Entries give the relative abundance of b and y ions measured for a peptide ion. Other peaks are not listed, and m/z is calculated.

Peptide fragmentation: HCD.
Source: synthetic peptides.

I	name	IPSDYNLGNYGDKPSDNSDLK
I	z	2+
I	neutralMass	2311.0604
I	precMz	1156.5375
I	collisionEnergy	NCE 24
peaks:
211.144 = 0.05 b2
260.197 = 0.52 y2
375.224 = 0.07 y3
413.203 = 0.11 b4
462.256 = 0.10 y4
576.299 = 0.56 y5
690.309 = 0.32 b6
691.326 = 0.12 y6
778.358 = 0.04 y7
803.393 = 0.26 b7
860.415 = 0.10 b8
868.892 = 0.10 b16 2+
868.908 = 0.10 y16 2+
875.411 = 0.90 y8
950.440 = 0.61 y17 2+
974.458 = 0.11 b9
1003.505 = 0.65 y9
1007.953 = 0.11 y18 2+
1026.943 = 1.00 b19 2+
1051.469 = 0.33 y19 2+
1083.485 = 0.19 b20 2+
1099.995 = 0.81 y20 2+
1118.532 = 0.06 y10
1137.521 = 0.13 b10
1175.554 = 0.24 y11
1309.570 = 0.51 b12
1338.617 = 0.13 y12
1437.664 = 0.36 b13
1452.660 = 0.09 y13
1509.682 = 0.33 y14
1622.766 = 0.09 y15
1736.776 = 0.31 b16
1736.809 = 0.31 y16
1899.872 = 0.06 y17

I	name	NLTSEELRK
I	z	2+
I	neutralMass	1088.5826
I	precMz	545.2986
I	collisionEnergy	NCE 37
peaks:
147.113 = 0.17 y1
228.134 = 0.28 b2
303.214 = 0.04 y2
329.182 = 0.05 b3
381.211 = 0.04 y6 2+
416.298 = 0.13 y3
431.735 = 0.09 y7 2+
472.246 = 0.04 b8 2+
488.277 = 0.05 y8 2+
674.383 = 0.12 y5
761.415 = 0.46 y6
862.463 = 1.00 y7

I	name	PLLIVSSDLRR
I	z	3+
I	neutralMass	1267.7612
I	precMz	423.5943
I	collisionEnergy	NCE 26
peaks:
166.114 = 0.01 y2 2+
175.119 = 0.03 y1
211.144 = 0.21 b2
222.656 = 0.19 y3 2+
280.169 = 0.01 y4 2+
323.685 = 0.01 y5 2+
324.228 = 0.07 b3
331.220 = 0.01 y2
367.201 = 0.04 y6 2+
416.735 = 0.17 y7 2+
437.312 = 0.02 b4
444.304 = 0.02 y3
473.277 = 0.32 y8 2+
529.819 = 1.00 y9 2+
536.381 = 0.01 b5
547.832 = 0.01 b10 2+
559.331 = 0.01 y4
586.362 = 0.39 y10 2+
623.413 = 0.01 b6
646.363 = 0.01 y5
733.395 = 0.01 y6
825.472 = 0.01 b8
832.464 = 0.01 y7
945.548 = 0.01 y8

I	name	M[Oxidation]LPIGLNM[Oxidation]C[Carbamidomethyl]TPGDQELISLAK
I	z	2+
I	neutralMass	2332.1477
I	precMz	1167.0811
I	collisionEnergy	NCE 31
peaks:
147.113 = 0.03 y1
218.150 = 0.19 y2
261.127 = 0.19 b2
331.234 = 0.09 y3
358.180 = 0.17 b3
418.266 = 0.54 y4
471.264 = 0.04 b4
528.285 = 0.11 b5
531.350 = 0.17 y5
641.369 = 0.10 b6
644.434 = 0.10 y6
773.477 = 0.05 y7
901.535 = 0.15 y8
931.953 = 0.04 y17 2+
1037.021 = 0.65 y19 2+
1073.584 = 0.05 y10
1163.526 = 0.05 b10
1170.636 = 1.00 y11
1271.684 = 0.21 y12
1431.715 = 0.20 y13
1578.750 = 0.07 y14
1692.793 = 0.14 y15
1862.899 = 0.12 y17

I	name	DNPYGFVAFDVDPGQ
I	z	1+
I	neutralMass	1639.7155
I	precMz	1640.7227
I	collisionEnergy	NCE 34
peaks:
147.076 = 0.15 y1
204.098 = 0.15 y2
230.077 = 0.32 b2
301.151 = 1.00 y3
327.130 = 0.14 b3
416.178 = 0.21 y4
490.193 = 0.07 b4
547.215 = 0.31 b5
694.283 = 0.47 b6
793.352 = 0.20 b7
864.389 = 0.17 b8
1011.457 = 0.06 b9